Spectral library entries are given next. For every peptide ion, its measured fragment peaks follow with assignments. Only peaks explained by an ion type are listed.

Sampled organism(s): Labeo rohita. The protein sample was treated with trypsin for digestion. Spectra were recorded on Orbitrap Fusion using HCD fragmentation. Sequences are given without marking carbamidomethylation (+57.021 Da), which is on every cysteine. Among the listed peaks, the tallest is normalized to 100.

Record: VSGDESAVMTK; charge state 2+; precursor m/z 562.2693
102.054: 20 "imm(E)"
129.101: 100 "y1-H2O"
130.085: 17 "y1-NH3"
147.112: 44 "y1"
159.112: 58 "a2"
187.106: 49 "b2"
226.116: 13 "b3-H2O"
248.160: 15 "y2"
379.199: 36 "y3"
549.302: 15 "y5"
636.333: 23 "y6"
765.374: 16 "y7"
880.409: 11 "y8"
937.423: 79 "y9"
1006.450: 13 "y10-H2O"
1024.452: 86 "y10"
Conf.: 0.99